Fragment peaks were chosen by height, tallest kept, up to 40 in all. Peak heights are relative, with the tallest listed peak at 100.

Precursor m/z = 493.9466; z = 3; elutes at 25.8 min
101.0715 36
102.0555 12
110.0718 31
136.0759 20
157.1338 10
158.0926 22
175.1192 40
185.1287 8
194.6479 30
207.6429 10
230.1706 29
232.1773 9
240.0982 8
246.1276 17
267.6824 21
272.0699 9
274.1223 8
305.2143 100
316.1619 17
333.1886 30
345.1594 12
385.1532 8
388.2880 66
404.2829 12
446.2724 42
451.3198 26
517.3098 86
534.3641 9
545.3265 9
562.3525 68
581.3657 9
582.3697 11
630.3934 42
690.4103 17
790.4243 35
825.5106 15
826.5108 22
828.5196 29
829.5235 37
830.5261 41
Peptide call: K[TMTpro]EQC[Carbamidomethyl]LALGTR, 0.70; alternatively [TMTpro]-KEQC[Carbamidomethyl]LALGTR, 0.30
Same sequence; the site is what is uncertain.
Interpreted peaks, assuming the first: y1 = 175.1192; y3 = 333.1886; y4 = 446.2724; y5 = 517.3098; y6 = 630.3934; y7 = 790.4243; b2 = 562.3525; b3 = 690.4103; y1-NH3 = 158.0926; y3-NH3 = 316.1619; b2-NH3 = 545.3265; internal-C[Carbamidomethyl]LA = 345.1594; imm Q = 101.0715; imm E = 102.0555; whole tag = 305.2143

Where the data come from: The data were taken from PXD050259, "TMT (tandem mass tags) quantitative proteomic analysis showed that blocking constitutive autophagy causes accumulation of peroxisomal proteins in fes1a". Source organism: Arabidopsis thaliana. Experimental condition: material: seedlings; medium: MS solid medium. Protease for the digest: trypsin. The instrument in this experiment was Q Exactive HF; ions were fragmented by HCD.